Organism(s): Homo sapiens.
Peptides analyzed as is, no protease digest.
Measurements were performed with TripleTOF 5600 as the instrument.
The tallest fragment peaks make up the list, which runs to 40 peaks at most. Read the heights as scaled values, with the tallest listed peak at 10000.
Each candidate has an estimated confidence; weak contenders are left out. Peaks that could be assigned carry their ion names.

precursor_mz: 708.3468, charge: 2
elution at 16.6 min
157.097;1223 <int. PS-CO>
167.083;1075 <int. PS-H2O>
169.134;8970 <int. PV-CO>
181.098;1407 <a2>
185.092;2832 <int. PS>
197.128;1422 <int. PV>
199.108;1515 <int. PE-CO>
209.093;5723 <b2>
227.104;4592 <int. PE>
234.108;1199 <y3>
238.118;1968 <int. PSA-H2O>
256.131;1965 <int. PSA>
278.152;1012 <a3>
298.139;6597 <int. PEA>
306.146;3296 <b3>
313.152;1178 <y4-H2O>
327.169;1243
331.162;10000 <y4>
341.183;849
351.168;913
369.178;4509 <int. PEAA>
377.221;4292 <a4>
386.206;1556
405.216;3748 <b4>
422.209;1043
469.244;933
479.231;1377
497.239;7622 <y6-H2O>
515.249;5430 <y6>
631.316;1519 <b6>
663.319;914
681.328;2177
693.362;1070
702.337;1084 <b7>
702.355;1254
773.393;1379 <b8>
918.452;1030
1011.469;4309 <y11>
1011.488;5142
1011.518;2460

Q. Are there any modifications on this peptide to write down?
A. Yes, specifically cyclisation to pyroglutamate on the N-terminus.

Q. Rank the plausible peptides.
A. [Gln->pyro-Glu]-QPPVPEAAQPSPSAG (prob. 0.99)

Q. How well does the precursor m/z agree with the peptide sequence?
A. From the calculated m/z, 708.3437, an error of +4.4 ppm follows.

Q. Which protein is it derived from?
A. Calpain-15 (CAPN15, O75808), residues 256 to 270.

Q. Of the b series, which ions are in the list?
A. b2, b3, b4, b6, b7 and b8.

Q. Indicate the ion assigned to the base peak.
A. m/z 331.162 is labelled y4, which refers to the last 4 residues (PSAG), charge 1+.